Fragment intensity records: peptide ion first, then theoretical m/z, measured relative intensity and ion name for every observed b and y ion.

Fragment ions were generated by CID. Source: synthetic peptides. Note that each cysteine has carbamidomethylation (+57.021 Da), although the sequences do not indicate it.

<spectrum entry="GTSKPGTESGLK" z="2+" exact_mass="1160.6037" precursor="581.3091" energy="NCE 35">
<masses>788.415 552.798 502.275 404.250 458.759 1015.505 528.278 691.362 758.368 533.293 916.510 902.421 471.256 1003.542 508.256 845.400 423.204 629.325 374.203 634.341 317.218 394.711 451.714 260.197 246.108 346.185 315.166</masses>
<heights>100 15 10 9 9 6 5 5 5 4 3 3 3 2 2 2 2 2 2 2 1 1 1 1 1 1 1</heights>
<ann>"y8" "y11²⁺" "y10²⁺" "y4" "y9²⁺" "b11" "b6" "y7" "b8" "y5" "y9" "b10" "b5" "y10" "b11²⁺" "b9" "b9²⁺" "b7" "b4" "y6" "y3" "y8²⁺" "b10²⁺" "y2" "b3" "y7²⁺" "b7²⁺"</ann>
</spectrum>

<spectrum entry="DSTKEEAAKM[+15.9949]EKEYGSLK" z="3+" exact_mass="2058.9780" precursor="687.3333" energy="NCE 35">
<masses>814.895 957.443 878.943 750.374 567.314 824.451 550.768 953.494 696.356 929.467 832.368 960.463 747.343 614.816 900.901 618.774 1100.529 561.251 761.331 857.385 404.250 690.294 828.875 554.253 260.197 1228.624 432.209 477.251 480.735 347.229 1236.541 381.169 304.114 281.129 284.160 1107.499 1370.698 416.688 203.066 1299.661 1364.636 1499.741 1493.679 1713.764 1656.742</masses>
<heights>100 43 40 37 25 20 19 18 18 18 17 16 15 15 12 12 11 11 10 7 6 5 5 4 4 3 3 2 2 2 2 1 1 1 1 1 1 1 1 1 1 1 1 1 1</heights>
<ann>"y14²⁺" "b17²⁺" "y15²⁺" "y13²⁺" "y5" "y7" "y9²⁺" "y8" "y6" "y16²⁺" "b8" "b9" "b13²⁺" "y10²⁺" "b16²⁺" "b11²⁺" "y9" "b5" "b7" "b15²⁺" "y4" "b6" "b14²⁺" "b10²⁺" "y2" "y10" "b4" "y8²⁺" "b9²⁺" "y3" "b11" "b7²⁺" "b3" "b5²⁺" "y5²⁺" "b10" "y12" "b8²⁺" "b2" "y11" "b12" "y13" "b13" "b15" "b14"</ann>
</spectrum>

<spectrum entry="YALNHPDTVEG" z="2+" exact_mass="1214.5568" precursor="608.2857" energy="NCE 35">
<masses>570.770 599.294 1011.489 506.248 981.464 912.421 205.082 617.278 868.380 811.373 235.108 754.337 491.235 462.235 456.714 520.225 304.150 348.192 405.198 1052.501 696.346 406.190 300.150 1140.532</masses>
<heights>100 50 49 9 8 6 5 4 4 4 4 3 2 2 2 2 1 1 1 1 1 1 1 1</heights>
<ann>"b10²⁺" "b5" "b9" "b9²⁺" "y9" "b8" "y2" "y6" "y8" "b7" "b2" "y7" "y9²⁺" "b4" "b8²⁺" "y5" "y3" "b3" "y4" "y10" "b6" "b7²⁺" "b5²⁺" "b10"</ann>
</spectrum>

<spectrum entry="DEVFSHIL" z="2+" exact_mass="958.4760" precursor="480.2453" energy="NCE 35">
<masses>616.345 245.077 245.186 715.305 715.414 344.145 469.277 828.389 358.156 358.211 382.245 491.214 414.698 578.246 422.732 308.676 235.142 844.456</masses>
<heights>100 76 76 75 75 47 25 13 7 7 6 6 5 2 1 1 1 1</heights>
<ann>"y5" "b2" "y2" "b6" "y6" "b3" "y4" "b7" "b6²⁺" "y6²⁺" "y3" "b4" "b7²⁺" "b5" "y7²⁺" "y5²⁺" "y4²⁺" "y7"</ann>
</spectrum>

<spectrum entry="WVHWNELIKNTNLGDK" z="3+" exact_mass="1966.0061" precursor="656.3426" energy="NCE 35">
<masses>841.436 772.907 647.336 761.379 890.971 889.474 679.867 423.214 768.391 445.241 558.325 1078.547 910.958 965.463 852.379 286.155 1002.558 501.783 853.444 609.293 546.288 319.161 432.245 622.846 824.933 483.235 324.172 362.172 723.336 1358.727 711.370 381.193 262.140 212.111 426.693 1206.642 1115.642 1244.684 1535.775 660.846 1421.732 1320.685 305.150</masses>
<heights>100 46 28 18 12 9 8 8 7 6 6 6 5 5 5 4 3 3 3 2 2 2 2 2 2 2 2 2 1 1 1 1 1 1 1 1 1 1 1 1 1 1 1</heights>
<ann>"y14²⁺" "y13²⁺" "y6" "y7" "y15²⁺" "y8" "y12²⁺" "b3" "b12²⁺" "y8²⁺" "y10²⁺" "b8" "b15²⁺" "b7" "b6" "b2" "y9" "y9²⁺" "b14²⁺" "b4" "y5" "y3" "y4" "y11²⁺" "b13²⁺" "b7²⁺" "y6²⁺" "b5²⁺" "b5" "y12" "b11²⁺" "y7²⁺" "y2" "b3²⁺" "b6²⁺" "b9" "y10" "y11" "b12" "b10²⁺" "b11" "b10" "b4²⁺"</ann>
</spectrum>

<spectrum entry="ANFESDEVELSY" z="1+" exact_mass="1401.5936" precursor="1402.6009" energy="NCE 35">
<masses>1134.495 1221.527 1021.411 892.368 793.300 664.257 1217.521 941.410 739.351 1070.452 549.230 462.198 854.378 610.308 511.240 1331.564</masses>
<heights>100 95 30 23 7 3 3 3 2 1 1 1 1 1 1 1</heights>
<ann>"b10" "b11" "b9" "b8" "b7" "b6" "y10" "y8" "y6" "y9" "b5" "b4" "y7" "y5" "y4" "y11"</ann>
</spectrum>